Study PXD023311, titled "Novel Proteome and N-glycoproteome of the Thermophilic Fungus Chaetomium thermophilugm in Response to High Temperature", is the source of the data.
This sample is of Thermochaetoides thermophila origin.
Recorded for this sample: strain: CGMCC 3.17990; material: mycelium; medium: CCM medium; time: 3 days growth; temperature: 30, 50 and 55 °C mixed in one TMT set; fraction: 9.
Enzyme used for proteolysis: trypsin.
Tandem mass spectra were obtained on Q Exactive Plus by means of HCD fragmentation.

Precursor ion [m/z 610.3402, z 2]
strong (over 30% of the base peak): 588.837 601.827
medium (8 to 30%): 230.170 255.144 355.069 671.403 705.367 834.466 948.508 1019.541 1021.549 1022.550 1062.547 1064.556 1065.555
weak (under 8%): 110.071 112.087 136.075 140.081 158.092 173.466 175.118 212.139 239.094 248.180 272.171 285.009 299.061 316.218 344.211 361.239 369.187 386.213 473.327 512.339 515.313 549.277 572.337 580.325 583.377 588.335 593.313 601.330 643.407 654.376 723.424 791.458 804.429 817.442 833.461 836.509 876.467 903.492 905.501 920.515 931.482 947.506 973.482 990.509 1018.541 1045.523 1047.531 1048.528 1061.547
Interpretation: [+229.1629]-DIGRYNPR 0.99
Error: -1.1 ppm
Share of listed intensity explained: 35%
Bonds covered: 4 of 7
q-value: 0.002
Source protein: Large ribosomal subunit protein mL46 (CTHT_0026130, G0S6B2)
Position in protein: 175-182
Neutral mass: 1218.666 Da
Order not shown by the fragments: D1-R4
Matched peaks:
112.09,imm R-NH3
136.08,imm Y
158.09,y1-NH3
175.12,y1
230.17,tag ion
255.14,y2-NH3
272.17,y2
369.19,y3-NH3
386.21,y3
549.28,y4
601.33,precursor-H2O++
601.83,precursor-NH3++
643.41,a4
654.38,b4-NH3
671.40,b4
817.44,b5-NH3
834.47,b5
920.52,a6
931.48,b6-NH3
948.51,b6